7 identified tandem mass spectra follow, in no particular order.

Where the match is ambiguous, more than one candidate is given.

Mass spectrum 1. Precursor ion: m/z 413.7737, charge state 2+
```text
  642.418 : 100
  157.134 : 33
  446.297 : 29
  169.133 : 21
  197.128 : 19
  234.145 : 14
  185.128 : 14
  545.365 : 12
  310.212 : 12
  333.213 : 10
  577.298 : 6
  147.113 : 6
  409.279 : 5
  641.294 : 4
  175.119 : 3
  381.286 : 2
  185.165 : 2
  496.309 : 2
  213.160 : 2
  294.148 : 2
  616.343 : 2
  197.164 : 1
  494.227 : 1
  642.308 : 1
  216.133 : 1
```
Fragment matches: 147.113 y1, 234.145 y2, 333.213 y3, 446.297 y4, 545.365 y5, 642.418 y6, 185.128 b2, 216.133 y2-18, 157.134 a2, 169.133 internal PV-28, 185.165 internal VI-28, 197.128 internal PV, 213.160 internal VI, 310.212 internal PVI, 409.279 internal PVIV, 496.309 internal PVIVS
Best hit: LAPVIVSK (99%)
Formula: C39H71N9O10
Theoretical neutral mass: 825.5324 Da
Share of listed intensity explained: 92%

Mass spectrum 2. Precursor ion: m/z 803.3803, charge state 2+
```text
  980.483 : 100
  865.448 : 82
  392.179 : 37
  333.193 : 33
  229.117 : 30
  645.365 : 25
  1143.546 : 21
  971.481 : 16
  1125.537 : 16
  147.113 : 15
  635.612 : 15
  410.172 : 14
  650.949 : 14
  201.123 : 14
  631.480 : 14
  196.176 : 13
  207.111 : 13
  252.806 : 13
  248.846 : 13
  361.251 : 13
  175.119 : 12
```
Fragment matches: 175.119 y1, 645.365 y6, 865.448 y8, 980.483 y9, 1143.546 y10, 229.117 b2, 392.179 b3, 1125.537 y10-18, 201.123 a2
Best hit: DLYAYDGYASLAQR (99%)
Formula: C72H104N18O24
Theoretical neutral mass: 1604.7471 Da
Share of listed intensity explained: 64%
Taxon: Caenorhabditis elegans

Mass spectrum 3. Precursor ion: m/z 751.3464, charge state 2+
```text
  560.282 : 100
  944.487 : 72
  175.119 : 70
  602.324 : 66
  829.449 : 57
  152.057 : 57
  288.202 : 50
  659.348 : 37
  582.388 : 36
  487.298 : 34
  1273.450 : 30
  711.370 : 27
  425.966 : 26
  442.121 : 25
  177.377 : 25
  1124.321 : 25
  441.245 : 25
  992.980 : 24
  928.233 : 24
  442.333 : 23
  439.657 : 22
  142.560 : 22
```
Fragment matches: 175.119 y1, 288.202 y2, 487.298 y4, 602.324 y5, 829.449 y7, 944.487 y8
Best hit: EDANQDNLDQALR (99%)
Formula: C59H96N20O26
Theoretical neutral mass: 1500.6805 Da
Share of listed intensity explained: 40%
Taxon: Caenorhabditis elegans

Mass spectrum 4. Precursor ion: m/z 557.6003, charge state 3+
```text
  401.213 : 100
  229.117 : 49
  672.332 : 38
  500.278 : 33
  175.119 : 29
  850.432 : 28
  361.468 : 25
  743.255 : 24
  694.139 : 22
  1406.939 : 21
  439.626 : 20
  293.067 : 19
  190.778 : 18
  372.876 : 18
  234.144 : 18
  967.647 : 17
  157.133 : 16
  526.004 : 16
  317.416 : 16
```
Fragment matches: 175.119 y1, 401.213 y3, 500.278 y4, 672.332 y6, 229.117 b2
Best hit: VEEIGDLDQGDVPER (90%)
Formula: C69H111N19O29
Theoretical neutral mass: 1669.7795 Da
Share of listed intensity explained: 47%
Taxon: Caenorhabditis elegans

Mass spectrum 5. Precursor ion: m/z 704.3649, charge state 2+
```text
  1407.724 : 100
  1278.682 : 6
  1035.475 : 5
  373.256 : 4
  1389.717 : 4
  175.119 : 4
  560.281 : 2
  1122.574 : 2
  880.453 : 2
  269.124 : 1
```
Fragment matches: 175.119 y1, 373.256 y3, 880.453 y8, 1122.574 y10, 1278.682 y11, 1035.475 b9, 269.124 b2-17, 1407.724 precursor
Best hit: ERIEYGTADVVR (90%)
Formula: C60H98N18O21
Theoretical neutral mass: 1406.7154 Da
Share of listed intensity explained: 95%
Taxon: Caenorhabditis elegans

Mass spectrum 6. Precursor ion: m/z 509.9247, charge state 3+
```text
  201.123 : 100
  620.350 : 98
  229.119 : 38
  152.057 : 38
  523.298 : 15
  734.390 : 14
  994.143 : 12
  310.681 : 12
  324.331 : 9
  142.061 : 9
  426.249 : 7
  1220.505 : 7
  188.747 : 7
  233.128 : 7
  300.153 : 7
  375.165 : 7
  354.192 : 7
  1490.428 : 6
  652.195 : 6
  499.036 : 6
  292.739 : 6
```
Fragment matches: 426.249 y4, 523.298 y5, 620.350 y6, 310.681 y6(2+), 734.390 y7, 229.119 b2, 300.153 b3, 201.123 a2, 375.165 internal PYN
Best hit: DIAFSPYNPPPGPR (90%)
Formula: C71H102N18O20
Theoretical neutral mass: 1526.7518 Da
Share of listed intensity explained: 71%
Taxon: Caenorhabditis elegans

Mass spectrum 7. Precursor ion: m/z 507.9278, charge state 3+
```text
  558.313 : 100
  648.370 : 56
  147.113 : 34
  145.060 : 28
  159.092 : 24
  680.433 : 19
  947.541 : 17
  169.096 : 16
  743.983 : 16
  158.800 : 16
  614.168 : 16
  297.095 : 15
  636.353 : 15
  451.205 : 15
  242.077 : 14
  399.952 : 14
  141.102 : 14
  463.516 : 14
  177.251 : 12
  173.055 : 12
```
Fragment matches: 147.113 y1, 648.370 y6, 558.313 y10(2+), 173.055 b2, 242.077 b3-18, 145.060 a2, 141.102 internal PA-28, 169.096 internal PA, 159.092 imm W
Best hit: DGSFPAWLSGTQKK (90%)
Formula: C69H104N18O21
Theoretical neutral mass: 1520.7623 Da
Share of listed intensity explained: 64%
Taxon: Caenorhabditis elegans

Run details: The origin of the sample is Caenorhabditis elegans. Cleaved with trypsin. Which instrument? Q Exactive. Fragment peaks have been charge-reduced to 1+ wherever their charge could be determined.